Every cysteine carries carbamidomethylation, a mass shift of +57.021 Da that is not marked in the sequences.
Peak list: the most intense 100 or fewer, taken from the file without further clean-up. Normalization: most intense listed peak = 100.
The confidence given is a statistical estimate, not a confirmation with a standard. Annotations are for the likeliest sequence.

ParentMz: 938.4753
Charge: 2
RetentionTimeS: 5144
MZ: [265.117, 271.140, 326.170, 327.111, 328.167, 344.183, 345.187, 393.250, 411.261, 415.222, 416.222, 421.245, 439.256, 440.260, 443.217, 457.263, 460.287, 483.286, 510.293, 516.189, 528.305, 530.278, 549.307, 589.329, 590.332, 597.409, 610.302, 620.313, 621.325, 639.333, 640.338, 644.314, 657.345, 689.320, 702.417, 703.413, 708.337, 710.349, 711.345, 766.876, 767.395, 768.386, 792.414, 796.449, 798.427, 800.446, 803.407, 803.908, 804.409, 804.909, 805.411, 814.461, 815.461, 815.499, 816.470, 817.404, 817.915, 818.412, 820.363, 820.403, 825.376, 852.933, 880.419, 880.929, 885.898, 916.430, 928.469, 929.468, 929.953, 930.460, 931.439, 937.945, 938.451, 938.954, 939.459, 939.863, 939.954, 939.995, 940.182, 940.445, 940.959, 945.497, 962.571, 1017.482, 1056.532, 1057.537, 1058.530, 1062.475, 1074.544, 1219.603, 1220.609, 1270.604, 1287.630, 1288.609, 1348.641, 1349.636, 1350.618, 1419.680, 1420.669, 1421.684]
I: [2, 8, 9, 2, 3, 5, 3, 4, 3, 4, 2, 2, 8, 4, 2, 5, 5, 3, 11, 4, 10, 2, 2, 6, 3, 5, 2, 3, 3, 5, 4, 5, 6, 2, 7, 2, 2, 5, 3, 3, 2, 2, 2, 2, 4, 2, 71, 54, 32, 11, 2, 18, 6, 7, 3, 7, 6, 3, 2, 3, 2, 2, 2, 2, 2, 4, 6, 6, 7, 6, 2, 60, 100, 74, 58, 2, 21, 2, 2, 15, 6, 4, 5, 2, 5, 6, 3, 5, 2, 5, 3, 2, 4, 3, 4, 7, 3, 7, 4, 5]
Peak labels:
y7	814.461
y8 +M	945.497
y9 +E(-18.01)	1056.532
y10 +Y	1219.603
y10^2+	610.302
y11 +E	1348.641
y12 +A	1419.680
y12^2+	710.349
y13^2+ +L	766.876
y14^2+ +T	817.404
b3 +EIT	344.183
b4 +L	457.263
b5 +A	528.305
b6 +E	657.345
b7 +Y	820.403
b8 +E(-18.01)	931.439
b9 +M	1062.475
y4-17	530.278
y8-17	928.469
b3-18	326.170
b4-18	439.256
b5-18	510.293
b6-18	639.333
a7	792.414
precursor-18^2+	929.468
precursor-17^2+	929.953
b4-18 isotope	440.260
b6-18 isotope	640.338
y7 isotope	815.461
y7 2nd isotope	816.470
precursor-17^2+ isotope	930.460
y9 isotope	1057.537
y10 isotope	1220.609
Top hit: EITLAEYE(-18.01)MPGLMQLR [0.85]
Modified residues: dehydration on E8
Molecular formula: C83H134N20O25S2
Monoisotopic mass: 1874.9270 Da
Error: +4.8 ppm
Share of listed intensity explained: 21%
Bond coverage: 8 of 15
Observed mass: 1874.936 Da

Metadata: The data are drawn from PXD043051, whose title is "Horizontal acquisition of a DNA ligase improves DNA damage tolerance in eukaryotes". The specimen is from Adineta vaga. Recorded for this sample: material: whole animal soluble protein extract. Proteins were cut into peptides with trypsin. For these measurements the instrument was timsTOF Pro.